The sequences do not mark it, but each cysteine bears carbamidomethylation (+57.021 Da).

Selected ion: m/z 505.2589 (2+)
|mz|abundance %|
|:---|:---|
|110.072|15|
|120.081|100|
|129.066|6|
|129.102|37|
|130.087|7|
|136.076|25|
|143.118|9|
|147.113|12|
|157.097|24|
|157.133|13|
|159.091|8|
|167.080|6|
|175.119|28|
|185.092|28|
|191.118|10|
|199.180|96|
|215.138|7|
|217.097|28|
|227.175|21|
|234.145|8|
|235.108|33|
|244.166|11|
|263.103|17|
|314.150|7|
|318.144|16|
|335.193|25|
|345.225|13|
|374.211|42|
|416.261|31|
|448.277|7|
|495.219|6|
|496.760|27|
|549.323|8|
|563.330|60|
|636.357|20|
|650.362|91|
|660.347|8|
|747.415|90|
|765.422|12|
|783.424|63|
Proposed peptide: FDPSFAAVR, probability 99%
PTMs: none
Monoisotopic mass: 1008.5029 Da
Error: +0.4 ppm
Explained intensity: 52%
Bonds covered: 6 of 8
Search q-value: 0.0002
Taxon: Tenebrio molitor
Observed mass: 1008.503 Da
Residues the ladder does not order: F1-D2, A7-V8
Peak identities: imm. F 120.081, int PS-CO 157.097, int PS-H2O 167.080, y1 175.119, int PS 185.092, a2 235.108, b2 263.103, y3 345.225, y7^2 374.211, y4 416.261, y5 563.330, y6 650.362, y7 747.415
Likely also present: LIFSTITSK (2+, m/z 505.30): y1 147.113, b2 227.175, y2 234.145, y3 335.193, y4 448.277, y5 549.323, y6 636.357, y7 783.424

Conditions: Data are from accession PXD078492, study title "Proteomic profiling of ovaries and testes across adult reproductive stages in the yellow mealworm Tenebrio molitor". Biological source: Tenebrio molitor. Recorded for this sample: material: ovary; time: 1 days post-eclosion. Proteins were subjected to digestion with trypsin. Instrument: Q Exactive HF, HCD.